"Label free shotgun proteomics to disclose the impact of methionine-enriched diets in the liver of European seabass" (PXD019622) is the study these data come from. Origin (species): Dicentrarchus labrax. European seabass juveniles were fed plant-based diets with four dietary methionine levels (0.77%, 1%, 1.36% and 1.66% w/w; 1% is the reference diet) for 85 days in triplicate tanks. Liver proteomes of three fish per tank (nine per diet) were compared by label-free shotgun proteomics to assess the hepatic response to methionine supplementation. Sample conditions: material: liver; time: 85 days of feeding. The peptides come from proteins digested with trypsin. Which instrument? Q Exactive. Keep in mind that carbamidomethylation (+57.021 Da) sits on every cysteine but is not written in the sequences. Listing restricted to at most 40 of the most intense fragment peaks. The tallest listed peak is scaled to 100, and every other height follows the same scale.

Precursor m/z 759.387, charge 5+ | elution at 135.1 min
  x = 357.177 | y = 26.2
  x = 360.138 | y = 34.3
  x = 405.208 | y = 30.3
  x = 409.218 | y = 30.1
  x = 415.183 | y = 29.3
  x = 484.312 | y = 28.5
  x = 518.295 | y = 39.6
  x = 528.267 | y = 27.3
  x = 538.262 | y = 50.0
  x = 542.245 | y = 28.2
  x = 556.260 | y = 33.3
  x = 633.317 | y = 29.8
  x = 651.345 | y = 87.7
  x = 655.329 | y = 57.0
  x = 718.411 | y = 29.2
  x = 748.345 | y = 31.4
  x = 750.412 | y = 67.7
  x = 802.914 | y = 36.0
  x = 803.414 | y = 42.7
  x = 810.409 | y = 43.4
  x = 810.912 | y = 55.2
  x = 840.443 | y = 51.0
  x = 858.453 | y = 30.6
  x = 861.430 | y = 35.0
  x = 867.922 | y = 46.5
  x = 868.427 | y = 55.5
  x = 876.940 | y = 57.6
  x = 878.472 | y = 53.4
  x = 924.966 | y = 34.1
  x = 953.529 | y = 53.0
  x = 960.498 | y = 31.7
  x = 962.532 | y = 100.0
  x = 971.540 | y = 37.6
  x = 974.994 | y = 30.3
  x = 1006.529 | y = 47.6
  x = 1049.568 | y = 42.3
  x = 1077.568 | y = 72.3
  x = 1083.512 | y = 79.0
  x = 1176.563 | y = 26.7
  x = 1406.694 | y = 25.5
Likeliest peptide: ELSGTIKEILGTAQSVGCTIDGRPPHDVIDDINSGK
Confidence: very likely, 90%
Could also be: none
Formula: C160H266N46O58S | Theoretical neutral mass: 3791.9000 Da | Intensity explained: 46% | Cleavages seen: 15 of 35 | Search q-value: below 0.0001 | Taxon: Dicentrarchus labrax
Labelled peaks:
  x = 357.177 | y = 26.2 | ion = unassigned
  x = 360.138 | y = 34.3 | ion = unassigned
  x = 405.208 | y = 30.3 | ion = y4
  x = 409.218 | y = 30.1 | ion = unassigned
  x = 415.183 | y = 29.3 | ion = unassigned
  x = 484.312 | y = 28.5 | ion = internal IKEI
  x = 518.295 | y = 39.6 | ion = y5
  x = 528.267 | y = 27.3 | ion = unassigned
  x = 538.262 | y = 50.0 | ion = y10 2+
  x = 542.245 | y = 28.2 | ion = unassigned
  x = 556.260 | y = 33.3 | ion = unassigned
  x = 633.317 | y = 29.8 | ion = y6
  x = 651.345 | y = 87.7 | ion = unassigned
  x = 655.329 | y = 57.0 | ion = unassigned
  x = 718.411 | y = 29.2 | ion = unassigned
  x = 748.345 | y = 31.4 | ion = y7
  x = 750.412 | y = 67.7 | ion = unassigned
  x = 802.914 | y = 36.0 | ion = unassigned
  x = 803.414 | y = 42.7 | ion = unassigned
  x = 810.409 | y = 43.4 | ion = y15 2+
  x = 810.912 | y = 55.2 | ion = y15 2+ M+1
  x = 840.443 | y = 51.0 | ion = b8-H2O
  x = 858.453 | y = 30.6 | ion = b8
  x = 861.430 | y = 35.0 | ion = y8
  x = 867.922 | y = 46.5 | ion = y16 2+
  x = 868.427 | y = 55.5 | ion = y16 2+ M+1
  x = 876.940 | y = 57.6 | ion = unassigned
  x = 878.472 | y = 53.4 | ion = unassigned
  x = 924.966 | y = 34.1 | ion = unassigned
  x = 953.529 | y = 53.0 | ion = b9-H2O
  x = 960.498 | y = 31.7 | ion = y9
  x = 962.532 | y = 100.0 | ion = unassigned
  x = 971.540 | y = 37.6 | ion = b9
  x = 974.994 | y = 30.3 | ion = y18 2+
  x = 1006.529 | y = 47.6 | ion = unassigned
  x = 1049.568 | y = 42.3 | ion = unassigned
  x = 1077.568 | y = 72.3 | ion = unassigned
  x = 1083.512 | y = 79.0 | ion = y20 2+
  x = 1176.563 | y = 26.7 | ion = y22 2+
  x = 1406.694 | y = 25.5 | ion = y13
Probably co-isolated: TEEVTIPSTELAQQVIEYAR/3 at m/z 759.72, with b3 360.138, y3 409.218, y5 651.345, y6 750.412, y7 878.472, y8 1006.529, y9 1077.568